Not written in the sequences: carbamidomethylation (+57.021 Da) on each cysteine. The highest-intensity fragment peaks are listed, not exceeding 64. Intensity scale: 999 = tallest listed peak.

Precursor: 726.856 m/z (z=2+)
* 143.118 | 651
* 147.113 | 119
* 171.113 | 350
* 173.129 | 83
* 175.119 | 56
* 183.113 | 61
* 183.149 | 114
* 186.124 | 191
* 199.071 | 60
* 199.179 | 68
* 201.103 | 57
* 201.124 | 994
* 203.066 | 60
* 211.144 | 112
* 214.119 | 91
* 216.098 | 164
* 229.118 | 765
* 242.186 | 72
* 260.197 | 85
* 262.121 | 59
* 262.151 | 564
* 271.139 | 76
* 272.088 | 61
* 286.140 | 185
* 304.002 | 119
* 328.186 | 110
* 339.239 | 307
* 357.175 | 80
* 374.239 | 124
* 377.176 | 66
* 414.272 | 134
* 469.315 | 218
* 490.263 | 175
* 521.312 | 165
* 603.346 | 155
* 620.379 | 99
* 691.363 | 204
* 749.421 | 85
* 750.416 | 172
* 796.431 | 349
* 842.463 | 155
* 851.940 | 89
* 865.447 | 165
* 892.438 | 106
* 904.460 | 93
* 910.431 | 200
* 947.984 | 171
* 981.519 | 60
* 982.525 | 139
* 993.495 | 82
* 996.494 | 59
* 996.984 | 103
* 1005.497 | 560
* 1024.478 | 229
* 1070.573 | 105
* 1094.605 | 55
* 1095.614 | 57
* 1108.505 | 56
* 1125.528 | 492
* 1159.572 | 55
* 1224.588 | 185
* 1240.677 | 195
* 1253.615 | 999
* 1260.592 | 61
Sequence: DIVTN(+0.98)CEVFNLK
Probability: 60%
Neutral mass: 1451.697 Da
Interpreted peaks:
201.124	a2
229.118	b2
1125.528	y9
1024.478	y8
1224.588	y10
521.312	y4
603.346	y5-NH3
374.239	y3
147.113	y1
328.186	b3
620.379	y5
260.197	y2
749.421	y6
242.186	y2-H2O
1108.505	y9-NH3

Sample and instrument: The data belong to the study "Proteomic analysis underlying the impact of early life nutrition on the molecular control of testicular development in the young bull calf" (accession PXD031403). The sample is from Bos taurus. Experimental condition: material: testes parenchyma. The sample was digested using trypsin. Fragment spectra were generated by HCD and measured on Q Exactive.